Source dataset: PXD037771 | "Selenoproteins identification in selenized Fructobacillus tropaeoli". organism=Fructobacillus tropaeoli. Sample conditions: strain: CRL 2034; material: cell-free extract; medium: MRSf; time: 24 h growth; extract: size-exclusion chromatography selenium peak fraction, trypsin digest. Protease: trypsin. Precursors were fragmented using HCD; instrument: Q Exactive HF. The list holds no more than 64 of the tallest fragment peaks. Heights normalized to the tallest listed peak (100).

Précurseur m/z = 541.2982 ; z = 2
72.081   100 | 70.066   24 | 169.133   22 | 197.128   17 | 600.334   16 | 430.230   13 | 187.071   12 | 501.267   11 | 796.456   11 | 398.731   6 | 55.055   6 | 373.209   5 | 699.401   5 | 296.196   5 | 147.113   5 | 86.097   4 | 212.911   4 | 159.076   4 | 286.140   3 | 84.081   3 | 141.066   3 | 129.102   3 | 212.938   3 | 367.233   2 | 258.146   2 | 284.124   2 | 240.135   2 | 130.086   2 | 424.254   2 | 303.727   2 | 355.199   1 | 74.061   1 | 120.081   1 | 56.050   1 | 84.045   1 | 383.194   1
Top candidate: ADVPVVAGPEK 99%
PTMs: none
Molecular formula: C48H80N12O16
Precursor mass error: +0.3 ppm
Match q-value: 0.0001
Protein match: Signal recognition particle receptor FtsY (ftsY, A0A3F3HDJ5)
Protein positions: 291-301
Precursor neutral mass: 1080.582 Da
Order not shown by the fragments: A1-D2, P9-E10
Peaks accounted for: Imm-V = 72.081, Imm-P = 70.066, int(VP-CO) = 169.133, int(VP) = 197.128, y6 = 600.334, y4 = 430.230, b2 = 187.071, y5 = 501.267, y8 = 796.456, y8^2 = 398.731, y3 = 373.209, y7 = 699.401, int(VPV) = 296.196, y1 = 147.113, a2 = 159.076, b3 = 286.140, Imm-K-NH3 = 84.081, y1-H2O = 129.102, int(PVVA) = 367.233, a3 = 258.146, int(GPE) = 284.124, y1-NH3 = 130.086, int(PVVAG) = 424.254, y3-H2O = 355.199, Imm-E-H2O = 84.045, b4 = 383.194